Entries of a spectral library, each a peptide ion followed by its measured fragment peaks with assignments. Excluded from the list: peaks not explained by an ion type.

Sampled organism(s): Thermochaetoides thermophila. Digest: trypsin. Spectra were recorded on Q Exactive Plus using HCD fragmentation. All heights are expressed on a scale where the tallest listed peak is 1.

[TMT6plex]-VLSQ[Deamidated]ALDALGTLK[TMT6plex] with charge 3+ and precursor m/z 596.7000
- mz=729.433 int=1.00 = b(5)+
- mz=647.428 int=0.98 = y(4)+
- mz=376.274 int=0.54 = y(1)+
- mz=957.543 int=0.49 = b(7)+
- mz=658.396 int=0.48 = b(4)+
- mz=1028.580 int=0.46 = b(8)+
- mz=489.358 int=0.32 = y(2)+
- mz=629.417 int=0.29 = y(4)-H2O+
- mz=590.406 int=0.24 = y(3)+
- mz=760.512 int=0.15 = y(5)+
- mz=229.118 int=0.14 = int. LD
- mz=842.518 int=0.14 = b(6)+
- mz=300.154 int=0.12 = int. ALD
- mz=315.212 int=0.09 = y(4)-H2O++
- mz=742.501 int=0.08 = y(5)-H2O+
- mz=230.170 int=0.08 = intact tag
- mz=442.322 int=0.08 = b(2)+
- mz=711.422 int=0.07 = b(5)-H2O+
- mz=529.353 int=0.07 = b(3)+
- mz=329.237 int=0.05 = b(1)+
- mz=928.565 int=0.04 = y(7)-H2O+
- mz=813.538 int=0.04 = y(6)-H2O+
- mz=157.133 int=0.04 = int. AL-CO
- mz=185.128 int=0.03 = int. AL
- mz=831.546 int=0.03 = y(6)+
- mz=159.076 int=0.03 = int. GT
- mz=254.149 int=0.03 = int. LGT-H2O
- mz=511.342 int=0.03 = b(3)-H2O+
- mz=701.440 int=0.02 = a(5)+
- mz=640.386 int=0.02 = b(4)-H2O+
- mz=371.755 int=0.02 = y(5)-H2O++
- mz=824.505 int=0.02 = b(6)-H2O+
- mz=187.070 int=0.02 = int. DA
- mz=946.573 int=0.02 = y(7)+
- mz=272.160 int=0.02 = int. LGT
- mz=1281.722 int=0.02 = b(11)-H2O+
- mz=1141.668 int=0.02 = b(9)+
- mz=1000.590 int=0.02 = a(8)+
- mz=572.396 int=0.02 = y(3)-H2O+
- mz=1010.567 int=0.01 = b(8)-H2O+
- mz=1198.681 int=0.01 = b(10)+
Conf.: 0.99

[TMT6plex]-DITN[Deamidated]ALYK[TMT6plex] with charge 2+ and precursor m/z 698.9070
- mz=230.169 int=1.00 = intact tag
- mz=674.354 int=0.98 = b(4)+
- mz=723.459 int=0.78 = y(4)+
- mz=376.274 int=0.55 = y(1)+
- mz=345.196 int=0.38 = b(1)+
- mz=838.489 int=0.21 = y(5)+
- mz=559.327 int=0.18 = b(3)+
- mz=939.540 int=0.17 = y(6)+
- mz=539.338 int=0.16 = y(2)+
- mz=858.477 int=0.14 = b(6)+
- mz=136.075 int=0.13 = Imm-Y
- mz=745.384 int=0.13 = b(5)+
- mz=652.423 int=0.11 = y(3)+
- mz=458.281 int=0.11 = b(2)+
- mz=1052.620 int=0.10 = y(7)+
- mz=430.285 int=0.09 = a(2)+
- mz=689.900 int=0.09 = parent-H2O++
Conf.: 0.99